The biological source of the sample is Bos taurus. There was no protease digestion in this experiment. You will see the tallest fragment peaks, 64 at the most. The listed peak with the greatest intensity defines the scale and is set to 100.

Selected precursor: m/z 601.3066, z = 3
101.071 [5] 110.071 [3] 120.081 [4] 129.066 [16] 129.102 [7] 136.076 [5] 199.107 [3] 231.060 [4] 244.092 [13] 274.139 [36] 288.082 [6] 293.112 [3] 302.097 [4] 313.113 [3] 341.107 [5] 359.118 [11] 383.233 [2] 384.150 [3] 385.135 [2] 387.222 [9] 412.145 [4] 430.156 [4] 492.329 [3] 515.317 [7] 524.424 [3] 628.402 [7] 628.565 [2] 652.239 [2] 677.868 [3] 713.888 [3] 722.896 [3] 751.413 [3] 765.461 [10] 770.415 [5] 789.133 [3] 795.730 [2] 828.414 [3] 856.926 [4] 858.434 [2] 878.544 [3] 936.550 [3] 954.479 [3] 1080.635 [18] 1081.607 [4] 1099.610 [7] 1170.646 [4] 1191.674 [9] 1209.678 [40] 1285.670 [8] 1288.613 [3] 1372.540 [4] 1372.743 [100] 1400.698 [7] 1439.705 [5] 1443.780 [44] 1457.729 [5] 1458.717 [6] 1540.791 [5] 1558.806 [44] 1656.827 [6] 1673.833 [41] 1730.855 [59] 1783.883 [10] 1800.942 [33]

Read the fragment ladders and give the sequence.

The precursor ion at m/z 601.3066 carries charge 3+, so its neutral mass is 1800.898 Da.

Reading the y ions from the C-terminus, with water plus a proton (19.018) as the start:
y? 274.139: +255.121 = an unassigned stretch
y? 387.222: +113.083 = L/I
y? 515.317: +128.095 = K
y? 628.402: +113.085 = L/I
y? 765.461: +137.059 = H
y? 878.544: +113.083 = L/I
y? 1080.635: +202.091 = perhaps A + M, or C + V, or T + T (order unknown)
y? 1209.678: +129.043 = E
y? 1372.743: +163.065 = Y
y? 1443.780: +71.037 = A
y? 1558.806: +115.026 = D
y? 1673.833: +115.027 = D
y? 1730.855: +57.022 = G
From: last y ion; to: whole peptide (MH+); difference: 71.05 = A

Reading the b ions from the N-terminus, with a proton (1.007) as the start:
b? 129.066: +128.059 = perhaps Q, or A + G (order unknown)
b? 244.092: +115.026 = D
b? 359.118: +115.026 = D
b? 430.156: +71.038 = A

What the steps support is AGDDAYE<202.091>LHLKL<255.121>; they leave the rest open. I and L are not distinguished.

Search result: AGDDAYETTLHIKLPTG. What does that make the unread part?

TT weighs 202.095, for the gap of 202.091.
PTG weighs 255.122, for the gap of 255.121.
Whole peptide: calculated 1800.889 Da, measured 1800.898.

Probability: 0.99
Assignments: a2 at 101.07, immonium H at 110.07, b2 at 129.07, immonium Y at 136.08, int PT at 199.11, int DD at 231.06, b3 at 244.09, y3 at 274.14, int GDD at 288.08, int YE at 293.11, int DDA at 302.10, b4-H2O at 341.11, b4 at 359.12, y7^2 at 383.23, y4 at 387.22, b5-H2O at 412.15, b5 at 430.16, int LHIK at 492.33, y5 at 515.32, y6 at 628.40, y12-H2O^2 at 677.87, y7 at 765.46, y15-H2O^2 at 828.41, y16-H2O^2 at 856.93, y8 at 878.54, y10 at 1080.64, y11-H2O at 1191.67, y11 at 1209.68, y12 at 1372.74, y13 at 1443.78, y14-H2O at 1540.79, y14 at 1558.81, y15 at 1673.83, y16 at 1730.86